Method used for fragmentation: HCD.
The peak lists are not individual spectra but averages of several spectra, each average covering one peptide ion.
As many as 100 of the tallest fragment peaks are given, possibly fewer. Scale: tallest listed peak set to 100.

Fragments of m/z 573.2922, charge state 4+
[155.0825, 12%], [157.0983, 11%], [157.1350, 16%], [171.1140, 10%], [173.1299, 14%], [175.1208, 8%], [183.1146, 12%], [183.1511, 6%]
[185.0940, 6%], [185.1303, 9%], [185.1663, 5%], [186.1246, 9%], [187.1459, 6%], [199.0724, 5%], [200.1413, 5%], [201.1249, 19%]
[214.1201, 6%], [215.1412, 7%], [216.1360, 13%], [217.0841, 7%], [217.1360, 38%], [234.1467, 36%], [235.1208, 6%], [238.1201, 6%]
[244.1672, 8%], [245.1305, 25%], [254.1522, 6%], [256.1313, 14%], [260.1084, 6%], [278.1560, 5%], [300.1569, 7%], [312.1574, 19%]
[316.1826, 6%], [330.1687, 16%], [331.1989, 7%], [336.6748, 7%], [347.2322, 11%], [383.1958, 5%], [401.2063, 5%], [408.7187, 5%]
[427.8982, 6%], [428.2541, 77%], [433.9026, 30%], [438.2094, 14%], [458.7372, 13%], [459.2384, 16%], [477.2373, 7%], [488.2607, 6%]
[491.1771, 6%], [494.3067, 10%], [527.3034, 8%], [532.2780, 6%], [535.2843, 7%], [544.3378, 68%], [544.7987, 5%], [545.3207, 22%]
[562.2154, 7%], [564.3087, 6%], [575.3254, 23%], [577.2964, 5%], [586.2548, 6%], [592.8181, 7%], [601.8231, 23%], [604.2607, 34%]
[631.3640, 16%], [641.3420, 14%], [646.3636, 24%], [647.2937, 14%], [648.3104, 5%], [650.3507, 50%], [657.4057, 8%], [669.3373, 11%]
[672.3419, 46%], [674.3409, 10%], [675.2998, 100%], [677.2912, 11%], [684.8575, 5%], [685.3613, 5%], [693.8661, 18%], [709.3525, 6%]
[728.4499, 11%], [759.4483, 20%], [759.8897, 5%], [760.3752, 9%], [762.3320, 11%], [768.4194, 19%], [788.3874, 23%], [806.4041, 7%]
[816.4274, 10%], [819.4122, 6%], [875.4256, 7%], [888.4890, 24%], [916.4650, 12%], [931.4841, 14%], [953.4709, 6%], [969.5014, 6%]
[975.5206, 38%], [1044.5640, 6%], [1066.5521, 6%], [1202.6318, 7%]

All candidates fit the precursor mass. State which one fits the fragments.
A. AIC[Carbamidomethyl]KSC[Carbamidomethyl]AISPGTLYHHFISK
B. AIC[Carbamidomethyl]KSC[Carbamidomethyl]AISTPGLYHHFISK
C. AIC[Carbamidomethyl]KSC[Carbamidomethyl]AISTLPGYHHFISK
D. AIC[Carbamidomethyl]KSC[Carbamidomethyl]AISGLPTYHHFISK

A, which is AIC[Carbamidomethyl]KSC[Carbamidomethyl]AISPGTLYHHFISK. Match counts for b and y ions: 14 for A, 12 for B, 12 for C and 11 for D.

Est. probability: 99%
Fragment annotation: {"a2": 157.1350, "b2": 185.1303, "y2-H2O": 216.1360, "y2": 234.1467, "int PGT-H2O": 238.1201, "int PGT": 256.1313, "y5^2": 316.1826, "y3": 347.2322, "y11^3": 433.9026, "y4": 494.3067, "int PGTLY": 532.2780, "int HHFI": 535.2843, "y9-H2O^2": 564.3087, "y10-H2O^2": 592.8181, "y10^2": 601.8231, "y5": 631.3640, "y11-H2O^2": 641.3420, "y11^2": 650.3507, "int PGTLYH": 669.3373, "y12-H2O^2": 684.8575, "y12-NH3^2": 685.3613, "y12^2": 693.8661, "y6": 768.4194, "y7": 931.4841, "y8": 1044.5640, "y10": 1202.6318}